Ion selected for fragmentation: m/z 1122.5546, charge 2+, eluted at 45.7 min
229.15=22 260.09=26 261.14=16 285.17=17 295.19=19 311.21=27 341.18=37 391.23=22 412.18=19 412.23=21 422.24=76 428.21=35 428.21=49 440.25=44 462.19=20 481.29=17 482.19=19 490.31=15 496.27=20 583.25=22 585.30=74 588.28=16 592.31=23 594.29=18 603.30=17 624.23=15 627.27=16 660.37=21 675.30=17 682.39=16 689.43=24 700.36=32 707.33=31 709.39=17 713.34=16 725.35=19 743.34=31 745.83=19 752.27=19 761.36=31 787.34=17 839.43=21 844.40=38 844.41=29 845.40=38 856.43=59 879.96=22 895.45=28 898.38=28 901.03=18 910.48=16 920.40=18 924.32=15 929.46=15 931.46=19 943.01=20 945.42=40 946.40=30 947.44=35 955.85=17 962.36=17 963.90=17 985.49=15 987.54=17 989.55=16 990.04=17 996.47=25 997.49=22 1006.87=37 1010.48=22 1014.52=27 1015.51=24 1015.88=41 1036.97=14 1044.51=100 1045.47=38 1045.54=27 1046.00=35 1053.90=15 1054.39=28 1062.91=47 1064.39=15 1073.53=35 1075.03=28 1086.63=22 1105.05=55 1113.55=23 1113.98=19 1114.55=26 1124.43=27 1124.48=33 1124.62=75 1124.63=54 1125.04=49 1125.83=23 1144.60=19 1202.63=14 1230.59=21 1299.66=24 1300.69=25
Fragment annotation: 422.24 y3 | 585.30 y4 | 945.42 y8 | 1044.51 y9 | 1230.59 y11 | 341.18 b4 | 440.25 b5 | 856.43 b9 | 1014.52 b11 | 1299.66 b14 | 725.35 b8-H2O | 1113.55 precursor-H2O²⁺
Call: VGPSVSTDLSASVVTGSDYQFK
Reliability: 90%
Modified residues: none | Monoisotopic mass: 2243.0958 Da | Explained intensity: 20% | Bonds covered: 8 of 21 | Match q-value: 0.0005 | Source protein: Lipoprotein (E1J06_13170, A0AAX2R576) | Position in protein: 384-405 | Organism: Phocaeicola dorei | Neutral mass: 2243.095 Da | Residues whose order the peaks leave open: V1-S4, S6-L9, S10-A11, S12-V13, T15-D18, Q20-K22

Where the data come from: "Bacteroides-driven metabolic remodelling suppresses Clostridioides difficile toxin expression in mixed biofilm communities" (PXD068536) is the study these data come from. The sample was prepared from Phocaeicola dorei CL02T00C15. Recorded for this sample: strain: CL02T00C15; medium: SAB+ broth. The protein sample was treated with trypsin for digestion. Instrument | timsTOF Pro.